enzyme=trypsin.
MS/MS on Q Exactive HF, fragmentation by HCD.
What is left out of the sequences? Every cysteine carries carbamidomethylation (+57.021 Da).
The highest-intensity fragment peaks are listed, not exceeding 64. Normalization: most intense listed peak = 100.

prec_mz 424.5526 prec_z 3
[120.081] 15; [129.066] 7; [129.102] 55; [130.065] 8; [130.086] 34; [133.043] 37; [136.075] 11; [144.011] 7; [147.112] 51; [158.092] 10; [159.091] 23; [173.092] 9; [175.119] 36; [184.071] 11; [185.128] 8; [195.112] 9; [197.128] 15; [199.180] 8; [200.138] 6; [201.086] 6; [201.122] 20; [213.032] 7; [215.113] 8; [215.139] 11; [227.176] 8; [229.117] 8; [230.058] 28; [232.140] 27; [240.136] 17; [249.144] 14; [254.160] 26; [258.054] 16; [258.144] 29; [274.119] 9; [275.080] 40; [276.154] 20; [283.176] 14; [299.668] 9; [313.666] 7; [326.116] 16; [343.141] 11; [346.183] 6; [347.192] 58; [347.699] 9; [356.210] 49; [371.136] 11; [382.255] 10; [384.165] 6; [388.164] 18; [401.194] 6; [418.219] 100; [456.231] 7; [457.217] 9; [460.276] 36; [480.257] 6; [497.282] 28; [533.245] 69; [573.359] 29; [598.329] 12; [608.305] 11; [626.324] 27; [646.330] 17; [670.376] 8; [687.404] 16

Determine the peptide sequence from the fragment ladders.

Precursor m/z 424.5526 at 3+ works out to 1270.636 Da neutral mass.

With water plus a proton (19.018) as the starting point, the y ladder from the C-terminus reads:
y1 175.119: +156.101 = R
y2 232.140: +57.021 = G
y3 418.219: +186.079 = W
y4 533.245: +115.026 = D
y5 646.330: +113.085 = L/I
Subtract the last y ion from the whole peptide (MH+): 625.31 = an open gap

b series, reading in from the N-terminus, initial value a proton (1.007):
b2 254.160: +253.153 = tentatively P + R, order unknown
b3 382.255: +128.095 = K
b4 497.282: +115.027 = D
b5 626.324: +129.042 = E

So far the sequence reads (253.153 Da)KDELDWGR, with masses in place of the unread parts. Each L may be isoleucine.

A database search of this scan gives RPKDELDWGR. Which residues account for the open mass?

RP weighs 253.154, for the gap of 253.153.
Total: 1270.642 Da calculated, 1270.636 Da from the precursor.

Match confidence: 0.99
Annotation: 158.09 [y1-NH3]; 159.09 [imm W]; 175.12 [y1]; 215.11 [y2-NH3]; 232.14 [y2]; 249.14 [b4++]; 254.16 [b2]; 313.67 [b5++]; 382.26 [b3]; 401.19 [y3-NH3]; 418.22 [y3]; 480.26 [b4-NH3]; 497.28 [b4]; 533.25 [y4]; 598.33 [a5]; 626.32 [b5]; 646.33 [y5]